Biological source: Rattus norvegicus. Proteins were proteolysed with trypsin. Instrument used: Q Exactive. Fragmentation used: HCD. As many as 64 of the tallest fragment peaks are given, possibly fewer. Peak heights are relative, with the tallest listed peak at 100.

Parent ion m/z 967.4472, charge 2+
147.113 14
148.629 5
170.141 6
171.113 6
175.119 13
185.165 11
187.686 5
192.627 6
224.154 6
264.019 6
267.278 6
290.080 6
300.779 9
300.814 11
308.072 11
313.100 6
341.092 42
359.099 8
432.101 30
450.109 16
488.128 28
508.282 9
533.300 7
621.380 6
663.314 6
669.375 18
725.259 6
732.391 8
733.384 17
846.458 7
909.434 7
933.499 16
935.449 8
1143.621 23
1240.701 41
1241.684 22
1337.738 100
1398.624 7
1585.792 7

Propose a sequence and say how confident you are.
EC(+57.02)C(+57.02)M(+15.99)PPPLSLAETSAVR
Confidence: confident

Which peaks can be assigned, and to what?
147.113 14 n/a
148.629 5 n/a
170.141 6 n/a
171.113 6 internal-AV
175.119 13 y1
185.165 11 n/a
187.686 5 n/a
192.627 6 n/a
224.154 6 n/a
264.019 6 n/a
267.278 6 n/a
290.080 6 b2
300.779 9 n/a
300.814 11 n/a
308.072 11 internal-C(+57.02)M(+15.99)
313.100 6 n/a
341.092 42 n/a
359.099 8 n/a
432.101 30 b3-H2O
450.109 16 b3
488.128 28 n/a
508.282 9 n/a
533.300 7 y5
621.380 6 n/a
663.314 6 n/a
669.375 18 y13++
725.259 6 n/a
732.391 8 n/a
733.384 17 y7
846.458 7 y8
909.434 7 n/a
933.499 16 y9
935.449 8 precursor-CH4SO++
1143.621 23 n/a
1240.701 41 y12
1241.684 22 n/a
1337.738 100 y13
1398.624 7 n/a
1585.792 7 n/a

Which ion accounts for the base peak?
The ion y13 gives the peak at m/z 1337.738; it corresponds to the last 13 residues (PPPLSLAETSAVR), charge 1+.

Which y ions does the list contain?
y1, y5, y7, y8, y9, y12 and y13.

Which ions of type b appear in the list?
b2 and b3.

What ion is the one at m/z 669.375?
The identity of the m/z 669.375 peak is y13++: the last 13 residues (PPPLSLAETSAVR), charge 2+.